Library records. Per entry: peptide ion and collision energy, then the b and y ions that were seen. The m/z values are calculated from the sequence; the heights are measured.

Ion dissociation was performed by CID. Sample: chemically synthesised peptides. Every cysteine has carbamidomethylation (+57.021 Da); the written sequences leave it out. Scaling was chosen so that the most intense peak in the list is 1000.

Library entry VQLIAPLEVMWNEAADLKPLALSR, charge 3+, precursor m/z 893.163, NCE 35
m/z: 262.1510, h: 1, id: y2
m/z: 341.2183, h: 74, id: b3
m/z: 375.2350, h: 1, id: y3
m/z: 392.7556, h: 2, id: y7++
m/z: 446.2722, h: 1, id: y4
m/z: 449.2976, h: 1, id: y8++
m/z: 454.3024, h: 48, id: b4
m/z: 506.8111, h: 7, id: y9++
m/z: 525.3395, h: 59, id: b5
m/z: 542.3297, h: 5, id: y10++
m/z: 559.3562, h: 2, id: y5
m/z: 577.8482, h: 8, id: y11++
m/z: 622.3923, h: 4, id: b6
m/z: 642.3695, h: 6, id: y12++
m/z: 656.4090, h: 17, id: y6
m/z: 699.3910, h: 18, id: y13++
m/z: 735.4763, h: 3, id: b7
m/z: 784.5040, h: 12, id: y7
m/z: 792.4307, h: 41, id: y14++
m/z: 857.9509, h: 36, id: y15++
m/z: 864.5189, h: 19, id: b8
m/z: 897.5880, h: 25, id: y8
m/z: 907.4851, h: 36, id: y16++
m/z: 963.5873, h: 7, id: b9
m/z: 972.0064, h: 28, id: y17++
m/z: 1011.5400, h: 3, id: b18++
m/z: 1012.6149, h: 4, id: y9
m/z: 1028.5485, h: 18, id: y18++
m/z: 1077.0748, h: 1000, id: y19++
m/z: 1083.6521, h: 2, id: y10
m/z: 1094.6278, h: 12, id: b10
m/z: 1112.5934, h: 794, id: y20++
m/z: 1152.1271, h: 3, id: b21++
m/z: 1154.6892, h: 2, id: y11
m/z: 1169.1354, h: 532, id: y21++
m/z: 1208.6691, h: 7, id: b22++
m/z: 1225.6774, h: 744, id: y22++
m/z: 1280.7072, h: 6, id: b11
m/z: 1283.7318, h: 4, id: y12
m/z: 1289.7067, h: 1, id: y23++
m/z: 1397.7747, h: 1, id: y13
m/z: 1523.7926, h: 1, id: b13
m/z: 1594.8298, h: 1, id: b14
m/z: 1665.8669, h: 1, id: b15
m/z: 1714.8945, h: 1, id: y15
m/z: 1780.8938, h: 1, id: b16

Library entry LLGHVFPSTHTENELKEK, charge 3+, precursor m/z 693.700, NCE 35
m/z: 202.6288, h: 6, id: y3++
m/z: 211.1315, h: 14, id: b4++
m/z: 227.1754, h: 74, id: b2
m/z: 259.1708, h: 62, id: y4++
m/z: 276.1554, h: 200, id: y2
m/z: 284.1969, h: 83, id: b3
m/z: 334.2000, h: 33, id: b6++
m/z: 404.2504, h: 79, id: y3
m/z: 421.2558, h: 250, id: b4
m/z: 426.2423, h: 29, id: b8++
m/z: 445.2349, h: 87, id: y7++
m/z: 495.7588, h: 72, id: y8++
m/z: 517.3344, h: 142, id: y4
m/z: 520.3242, h: 432, id: b5
m/z: 545.2957, h: 193, id: b10++
m/z: 564.2882, h: 225, id: y9++
m/z: 595.8195, h: 261, id: b11++
m/z: 646.3770, h: 240, id: y5
m/z: 658.3281, h: 640, id: y11++
m/z: 660.3408, h: 182, id: b12++
m/z: 667.3926, h: 282, id: b6
m/z: 706.8544, h: 431, id: y12++
m/z: 717.3622, h: 121, id: b13++
m/z: 760.4199, h: 261, id: y6
m/z: 764.4454, h: 57, id: b7
m/z: 780.3887, h: 788, id: y13++
m/z: 781.8835, h: 415, id: b14++
m/z: 829.9229, h: 1000, id: y14++
m/z: 838.4255, h: 248, id: b15++
m/z: 851.4774, h: 136, id: b8
m/z: 889.4625, h: 289, id: y7
m/z: 898.4523, h: 95, id: y15++
m/z: 926.9630, h: 471, id: y16++
m/z: 952.5251, h: 175, id: b9
m/z: 966.9943, h: 202, id: b17++
m/z: 983.5051, h: 80, id: y17++
m/z: 990.5102, h: 238, id: y8
m/z: 1089.5840, h: 53, id: b10
m/z: 1127.5691, h: 84, id: y9
m/z: 1190.6317, h: 22, id: b11
m/z: 1228.6168, h: 7, id: y10
m/z: 1315.6488, h: 15, id: y11
m/z: 1412.7015, h: 18, id: y12
m/z: 1559.7700, h: 8, id: y13

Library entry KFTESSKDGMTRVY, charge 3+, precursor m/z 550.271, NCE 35
m/z: 182.0812, h: 14, id: y1
m/z: 219.1290, h: 9, id: y3++
m/z: 276.1707, h: 52, id: b2
m/z: 281.1496, h: 6, id: y2
m/z: 297.1501, h: 6, id: b5++
m/z: 335.1731, h: 13, id: y5++
m/z: 377.2183, h: 20, id: b3
m/z: 421.1973, h: 108, id: y7++
m/z: 437.2507, h: 61, id: y3
m/z: 462.2271, h: 107, id: b8++
m/z: 485.2448, h: 121, id: y8++
m/z: 490.7378, h: 164, id: b9++
m/z: 506.2609, h: 155, id: b4
m/z: 538.2984, h: 369, id: y4
m/z: 572.2768, h: 97, id: y10++
m/z: 593.2930, h: 37, id: b5
m/z: 606.7819, h: 15, id: b11++
m/z: 636.7981, h: 38, id: y11++
m/z: 669.3389, h: 56, id: y5
m/z: 680.3250, h: 58, id: b6
m/z: 684.8325, h: 78, id: b12++
m/z: 687.3219, h: 517, id: y12++
m/z: 726.3604, h: 183, id: y6
m/z: 734.3666, h: 36, id: b13++
m/z: 760.8561, h: 1000, id: y13++
m/z: 808.4199, h: 32, id: b7
m/z: 841.3873, h: 156, id: y7
m/z: 923.4469, h: 7, id: b8
m/z: 969.4822, h: 14, id: y8
m/z: 980.4683, h: 13, id: b9
m/z: 1056.5143, h: 2, id: y9
m/z: 1143.5463, h: 11, id: y10
m/z: 1212.5565, h: 4, id: b11
m/z: 1272.5889, h: 5, id: y11

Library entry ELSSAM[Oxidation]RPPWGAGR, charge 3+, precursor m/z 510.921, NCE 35
m/z: 152.0924, h: 2, id: y3++
m/z: 175.1190, h: 17, id: y1
m/z: 232.1404, h: 11, id: y2
m/z: 243.1339, h: 52, id: b2
m/z: 303.1775, h: 22, id: y3
m/z: 322.1692, h: 15, id: y6++
m/z: 330.1660, h: 12, id: b3
m/z: 360.1990, h: 129, id: y4
m/z: 370.6956, h: 169, id: y7++
m/z: 396.1895, h: 16, id: b7++
m/z: 448.7461, h: 583, id: y8++
m/z: 488.2351, h: 26, id: b5
m/z: 493.2422, h: 603, id: b9++
m/z: 522.2638, h: 1000, id: y9++
m/z: 546.2783, h: 29, id: y5
m/z: 557.7823, h: 495, id: y10++
m/z: 586.2819, h: 16, id: b10++
m/z: 601.2984, h: 311, id: y11++
m/z: 614.7926, h: 9, id: b11++
m/z: 643.3311, h: 67, id: y6
m/z: 644.8144, h: 619, id: y12++
m/z: 650.3112, h: 14, id: b12++
m/z: 678.8219, h: 11, id: b13++
m/z: 701.3564, h: 34, id: y13++
m/z: 740.3839, h: 68, id: y7
m/z: 791.3716, h: 5, id: b7
m/z: 888.4244, h: 2, id: b8
m/z: 896.4849, h: 1, id: y8
m/z: 985.4772, h: 1, id: b9

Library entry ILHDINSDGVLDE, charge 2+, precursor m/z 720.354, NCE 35
m/z: 227.1754, h: 13, id: b2
m/z: 263.0874, h: 216, id: y2
m/z: 364.2343, h: 19, id: b3
m/z: 376.1714, h: 253, id: y3
m/z: 454.7273, h: 5, id: b8++
m/z: 475.2399, h: 22, id: y4
m/z: 479.2613, h: 31, id: b4
m/z: 483.2380, h: 13, id: b9++
m/z: 532.7722, h: 219, id: b10++
m/z: 589.3142, h: 132, id: b11++
m/z: 592.3453, h: 117, id: b5
m/z: 607.2702, h: 3, id: y11++
m/z: 646.8277, h: 517, id: b12++
m/z: 647.2883, h: 399, id: y6
m/z: 663.8123, h: 10, id: y12++
m/z: 706.3882, h: 135, id: b6
m/z: 734.3203, h: 44, id: y7
m/z: 793.4203, h: 99, id: b7
m/z: 848.3632, h: 81, id: y8
m/z: 908.4472, h: 194, id: b8
m/z: 961.4473, h: 10, id: y9
m/z: 965.4687, h: 112, id: b9
m/z: 1064.5371, h: 1000, id: b10
m/z: 1076.4742, h: 11, id: y10
m/z: 1177.6212, h: 612, id: b11
m/z: 1213.5331, h: 9, id: y11
m/z: 1292.6481, h: 50, id: b12
m/z: 1326.6172, h: 1, id: y12

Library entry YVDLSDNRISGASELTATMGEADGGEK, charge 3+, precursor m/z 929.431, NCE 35
m/z: 276.1554, h: 6, id: y2
m/z: 333.1768, h: 19, id: y3
m/z: 353.1561, h: 17, id: y7++
m/z: 378.1660, h: 19, id: b3
m/z: 390.1983, h: 36, id: y4
m/z: 447.1871, h: 19, id: y9++
m/z: 482.2302, h: 62, id: b8++
m/z: 491.2500, h: 14, id: b4
m/z: 505.2253, h: 110, id: y5
m/z: 533.2295, h: 43, id: y11++
m/z: 576.2624, h: 104, id: y6
m/z: 578.2820, h: 22, id: b5
m/z: 582.2882, h: 49, id: b10++
m/z: 640.2953, h: 62, id: y13++
m/z: 646.3175, h: 81, id: b12++
m/z: 689.8335, h: 56, id: b13++
m/z: 693.3090, h: 63, id: b6
m/z: 705.3050, h: 140, id: y7
m/z: 748.3327, h: 96, id: y15++
m/z: 754.3548, h: 82, id: b14++
m/z: 762.3264, h: 541, id: y8
m/z: 810.8969, h: 223, id: b15++
m/z: 812.3619, h: 69, id: y17++
m/z: 855.8780, h: 121, id: y18++
m/z: 861.4207, h: 121, id: b16++
m/z: 893.3669, h: 311, id: y9
m/z: 896.9392, h: 1000, id: b17++
m/z: 912.4200, h: 278, id: y19++
m/z: 947.4631, h: 144, id: b18++
m/z: 963.4531, h: 100, id: b8
m/z: 990.4706, h: 73, id: y20++
m/z: 994.4146, h: 333, id: y10
m/z: 1012.9833, h: 215, id: b19++
m/z: 1041.4940, h: 133, id: b20++
m/z: 1047.4921, h: 106, id: y21++
m/z: 1065.4517, h: 177, id: y11
m/z: 1076.5371, h: 102, id: b9
m/z: 1105.0055, h: 77, id: y22++
m/z: 1106.0154, h: 166, id: b21++
m/z: 1141.5339, h: 223, id: b22++
m/z: 1148.5215, h: 105, id: y23++
m/z: 1163.5691, h: 61, id: b10
m/z: 1166.4994, h: 162, id: y12
m/z: 1205.0636, h: 170, id: y24++
m/z: 1220.5906, h: 28, id: b11
m/z: 1227.5581, h: 73, id: b24++
m/z: 1256.0688, h: 58, id: b25++
m/z: 1262.5770, h: 69, id: y25++
m/z: 1279.5835, h: 80, id: y13
m/z: 1291.6277, h: 112, id: b12
m/z: 1320.5901, h: 162, id: b26++
m/z: 1378.6598, h: 12, id: b13
m/z: 1408.6261, h: 13, id: y14
m/z: 1495.6581, h: 5, id: y15
m/z: 1507.7023, h: 51, id: b14
m/z: 1620.7864, h: 23, id: b15
m/z: 1623.7167, h: 7, id: y17
m/z: 1710.7487, h: 28, id: y18
m/z: 1721.8341, h: 4, id: b16

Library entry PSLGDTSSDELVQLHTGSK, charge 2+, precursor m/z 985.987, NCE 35
m/z: 291.1663, h: 30, id: y3
m/z: 298.1761, h: 19, id: b3
m/z: 355.1976, h: 45, id: b4
m/z: 392.2140, h: 282, id: y4
m/z: 470.2245, h: 513, id: b5
m/z: 529.2729, h: 507, id: y5
m/z: 556.3090, h: 16, id: y10++
m/z: 571.2722, h: 74, id: b6
m/z: 613.8224, h: 32, id: y11++
m/z: 642.3569, h: 513, id: y6
m/z: 657.3384, h: 24, id: y12++
m/z: 658.3043, h: 86, id: b7
m/z: 745.3363, h: 69, id: b8
m/z: 751.3783, h: 139, id: y14++
m/z: 770.4155, h: 1000, id: y7
m/z: 790.3835, h: 97, id: b15++
m/z: 808.8917, h: 64, id: y15++
m/z: 837.4025, h: 201, id: y16++
m/z: 840.9074, h: 115, id: b16++
m/z: 860.3632, h: 669, id: b9
m/z: 869.4182, h: 724, id: b17++
m/z: 869.4839, h: 724, id: y8
m/z: 893.9445, h: 592, id: y17++
m/z: 912.9341, h: 179, id: b18++
m/z: 937.4605, h: 280, id: y18++
m/z: 989.4058, h: 29, id: b10
m/z: 1102.4899, h: 252, id: b11
m/z: 1111.6106, h: 720, id: y10
m/z: 1201.5583, h: 473, id: b12
m/z: 1226.6376, h: 323, id: y11
m/z: 1313.6696, h: 506, id: y12
m/z: 1329.6168, h: 266, id: b13
m/z: 1400.7015, h: 495, id: y13
m/z: 1442.7009, h: 269, id: b14
m/z: 1501.7493, h: 712, id: y14
m/z: 1579.7599, h: 311, id: b15
m/z: 1616.7762, h: 86, id: y15
m/z: 1673.7977, h: 158, id: y16
m/z: 1680.8075, h: 163, id: b16
m/z: 1786.8817, h: 7, id: y17
m/z: 1824.8610, h: 11, id: b18

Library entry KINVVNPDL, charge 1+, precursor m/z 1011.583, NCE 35
m/z: 344.1816, h: 58, id: y3
m/z: 356.2292, h: 25, id: b3
m/z: 455.2976, h: 169, id: b4
m/z: 458.2245, h: 87, id: y4
m/z: 554.3661, h: 789, id: b5
m/z: 557.2930, h: 13, id: y5
m/z: 656.3614, h: 19, id: y6
m/z: 668.4090, h: 978, id: b6
m/z: 765.4617, h: 124, id: b7
m/z: 770.4043, h: 66, id: y7
m/z: 880.4887, h: 1000, id: b8
m/z: 883.4883, h: 53, id: y8

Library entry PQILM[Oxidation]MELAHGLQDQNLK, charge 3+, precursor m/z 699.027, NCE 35
m/z: 226.1186, h: 118, id: b2
m/z: 260.1969, h: 6, id: y2
m/z: 309.1663, h: 1, id: y5++
m/z: 339.2027, h: 91, id: b3
m/z: 373.1956, h: 3, id: y6++
m/z: 374.2398, h: 12, id: y3
m/z: 452.2867, h: 30, id: b4
m/z: 458.2484, h: 2, id: y8++
m/z: 502.2984, h: 60, id: y4
m/z: 526.7778, h: 84, id: y9++
m/z: 562.2964, h: 42, id: y10++
m/z: 590.7963, h: 61, id: b10++
m/z: 599.3221, h: 10, id: b5
m/z: 617.3253, h: 31, id: y5
m/z: 618.8384, h: 91, id: y11++
m/z: 619.3070, h: 91, id: b11++
m/z: 675.8491, h: 43, id: b12++
m/z: 683.3597, h: 26, id: y12++
m/z: 730.3626, h: 13, id: b6
m/z: 739.8784, h: 27, id: b13++
m/z: 745.3839, h: 43, id: y6
m/z: 797.3918, h: 107, id: b14++
m/z: 822.3976, h: 213, id: y14++
m/z: 858.4680, h: 24, id: y7
m/z: 859.4052, h: 40, id: b7
m/z: 861.4211, h: 27, id: b15++
m/z: 878.9396, h: 497, id: y15++
m/z: 915.4894, h: 108, id: y8
m/z: 918.4426, h: 67, id: b16++
m/z: 935.4817, h: 1000, id: y16++
m/z: 972.4893, h: 17, id: b8
m/z: 974.9846, h: 41, id: b17++
m/z: 999.5110, h: 115, id: y17++
m/z: 1043.5264, h: 28, id: b9
m/z: 1052.5483, h: 36, id: y9
m/z: 1123.5854, h: 21, id: y10
m/z: 1180.5853, h: 5, id: b10
m/z: 1236.6696, h: 5, id: y11
m/z: 1237.6068, h: 4, id: b11
m/z: 1350.6908, h: 5, id: b12
m/z: 1365.7122, h: 2, id: y12
m/z: 1478.7494, h: 1, id: b13
m/z: 1593.7764, h: 2, id: b14
m/z: 1643.7880, h: 1, id: y14

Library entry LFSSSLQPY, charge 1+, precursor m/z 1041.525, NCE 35
m/z: 348.1918, h: 8, id: b3
m/z: 407.1925, h: 59, id: y3
m/z: 435.2238, h: 11, id: b4
m/z: 520.2766, h: 26, id: y4
m/z: 522.2559, h: 38, id: b5
m/z: 607.3086, h: 21, id: y5
m/z: 635.3399, h: 120, id: b6
m/z: 694.3406, h: 12, id: y6
m/z: 763.3985, h: 1000, id: b7
m/z: 781.3727, h: 46, id: y7
m/z: 860.4512, h: 210, id: b8

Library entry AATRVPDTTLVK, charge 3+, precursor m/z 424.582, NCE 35
m/z: 143.0815, h: 2, id: b2
m/z: 230.6601, h: 1, id: y4++
m/z: 298.6794, h: 19, id: b6++
m/z: 338.6974, h: 6, id: y6++
m/z: 356.1928, h: 3, id: b7++
m/z: 387.2238, h: 12, id: y7++
m/z: 457.2405, h: 10, id: b9++
m/z: 460.3130, h: 122, id: y4
m/z: 499.2987, h: 129, id: b5
m/z: 513.7825, h: 13, id: b10++
m/z: 514.8086, h: 42, id: y9++
m/z: 561.3607, h: 5, id: y5
m/z: 563.3168, h: 56, id: b11++
m/z: 565.3324, h: 1000, id: y10++
m/z: 600.8510, h: 203, id: y11++
m/z: 676.3876, h: 141, id: y6
m/z: 711.3784, h: 12, id: b7
m/z: 773.4404, h: 151, id: y7
m/z: 812.4261, h: 3, id: b8
m/z: 872.5088, h: 5, id: y8
m/z: 913.4738, h: 1, id: b9
m/z: 1026.5579, h: 2, id: b10
m/z: 1028.6099, h: 1, id: y9

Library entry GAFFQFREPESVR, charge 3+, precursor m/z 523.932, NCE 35
m/z: 175.1190, h: 15, id: y1
m/z: 181.1133, h: 1, id: y3++
m/z: 274.1874, h: 4, id: y2
m/z: 276.1343, h: 136, id: b3
m/z: 294.1610, h: 171, id: y5++
m/z: 358.6823, h: 6, id: y6++
m/z: 361.2194, h: 34, id: y3
m/z: 423.2027, h: 107, id: b4
m/z: 427.7190, h: 59, id: b7++
m/z: 436.7329, h: 230, id: y7++
m/z: 490.2620, h: 39, id: y4
m/z: 510.2671, h: 458, id: y8++
m/z: 540.7667, h: 17, id: b9++
m/z: 551.2612, h: 93, id: b5
m/z: 574.2964, h: 500, id: y9++
m/z: 587.3148, h: 210, id: y5
m/z: 605.2880, h: 22, id: b10++
m/z: 647.8306, h: 673, id: y10++
m/z: 648.8040, h: 654, id: b11++
m/z: 698.3297, h: 71, id: b6
m/z: 698.3383, h: 71, id: b12++
m/z: 716.3574, h: 80, id: y6
m/z: 721.3647, h: 1000, id: y11++
m/z: 756.8834, h: 3, id: y12++
m/z: 854.4308, h: 15, id: b7
m/z: 872.4584, h: 3, id: y7
m/z: 983.4734, h: 57, id: b8
m/z: 1019.5269, h: 1, id: y8
m/z: 1209.5687, h: 1, id: b10
m/z: 1294.6538, h: 1, id: y10

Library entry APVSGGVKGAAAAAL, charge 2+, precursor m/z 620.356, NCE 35
m/z: 203.1390, h: 42, id: y2
m/z: 268.1656, h: 54, id: b3
m/z: 274.1761, h: 19, id: y3
m/z: 345.2133, h: 15, id: y4
m/z: 355.1976, h: 30, id: b4
m/z: 377.2163, h: 1, id: b9++
m/z: 386.2398, h: 1, id: y9++
m/z: 412.2191, h: 19, id: b5
m/z: 416.2504, h: 16, id: y5
m/z: 443.2613, h: 2, id: y11++
m/z: 448.2534, h: 27, id: b11++
m/z: 469.2405, h: 20, id: b6
m/z: 483.7720, h: 196, id: b12++
m/z: 486.7773, h: 2, id: y12++
m/z: 487.2875, h: 4, id: y6
m/z: 519.2905, h: 821, id: b13++
m/z: 536.3115, h: 5, id: y13++
m/z: 544.3090, h: 15, id: y7
m/z: 554.8091, h: 1000, id: b14++
m/z: 568.3090, h: 162, id: b7
m/z: 584.8379, h: 47, id: y14++
m/z: 672.4039, h: 43, id: y8
m/z: 696.4039, h: 66, id: b8
m/z: 753.4254, h: 30, id: b9
m/z: 771.4723, h: 32, id: y9
m/z: 824.4625, h: 83, id: b10
m/z: 828.4938, h: 33, id: y10
m/z: 885.5153, h: 59, id: y11
m/z: 895.4996, h: 117, id: b11
m/z: 966.5367, h: 156, id: b12
m/z: 972.5472, h: 102, id: y12
m/z: 1037.5739, h: 198, id: b13
m/z: 1071.6157, h: 28, id: y13
m/z: 1108.6110, h: 33, id: b14

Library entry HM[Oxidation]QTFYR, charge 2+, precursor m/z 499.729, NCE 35
m/z: 175.1190, h: 303, id: y1
m/z: 285.1016, h: 385, id: b2
m/z: 331.1418, h: 123, id: b5++
m/z: 338.1823, h: 93, id: y2
m/z: 412.6734, h: 91, id: b6++
m/z: 413.1602, h: 128, id: b3
m/z: 431.1998, h: 384, id: y6++
m/z: 485.2507, h: 250, id: y3
m/z: 514.2078, h: 26, id: b4
m/z: 586.2984, h: 227, id: y4
m/z: 661.2762, h: 125, id: b5
m/z: 714.3569, h: 1000, id: y5
m/z: 824.3396, h: 211, id: b6
m/z: 861.3923, h: 842, id: y6